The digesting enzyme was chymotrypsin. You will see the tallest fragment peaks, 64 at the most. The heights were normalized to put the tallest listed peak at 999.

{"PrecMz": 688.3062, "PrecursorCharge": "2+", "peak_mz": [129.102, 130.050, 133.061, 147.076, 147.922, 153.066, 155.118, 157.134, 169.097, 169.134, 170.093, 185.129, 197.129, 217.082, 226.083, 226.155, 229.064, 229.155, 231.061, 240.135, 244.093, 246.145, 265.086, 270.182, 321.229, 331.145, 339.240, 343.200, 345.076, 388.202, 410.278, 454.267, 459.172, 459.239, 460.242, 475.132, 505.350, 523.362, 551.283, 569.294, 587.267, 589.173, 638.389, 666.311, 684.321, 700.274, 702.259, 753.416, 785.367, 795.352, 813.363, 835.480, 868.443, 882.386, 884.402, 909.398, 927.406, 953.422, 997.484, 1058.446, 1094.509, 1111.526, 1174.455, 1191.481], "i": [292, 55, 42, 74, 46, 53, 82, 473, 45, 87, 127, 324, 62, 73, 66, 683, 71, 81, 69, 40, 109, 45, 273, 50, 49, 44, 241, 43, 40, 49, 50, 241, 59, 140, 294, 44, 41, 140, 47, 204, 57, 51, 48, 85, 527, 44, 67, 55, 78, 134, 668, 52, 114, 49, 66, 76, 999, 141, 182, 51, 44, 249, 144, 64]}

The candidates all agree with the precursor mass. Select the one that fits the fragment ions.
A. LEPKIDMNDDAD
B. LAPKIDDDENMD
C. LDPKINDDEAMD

B - LAPKIDDDENMD. b and y ion matches: 0 for A, 10 for B and 3 for C.

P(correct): 99%
Matched peaks: 157.134 a2 | 185.129 b2 | 265.086 y2 | 339.240 PKI internal | 410.278 b4 | 454.267 PKID internal | 459.172 IDDD internal | 475.132 DDDE internal | 505.350 b5-H2O | 523.362 b5 | 569.294 PKIDD internal | 638.389 b6 | 684.321 PKIDDD internal | 753.416 b7 | 868.443 b8 | 997.484 b9 | 1094.509 b10-NH3 | 1111.526 b10 | 1174.455 y10-NH3 | 1191.481 y10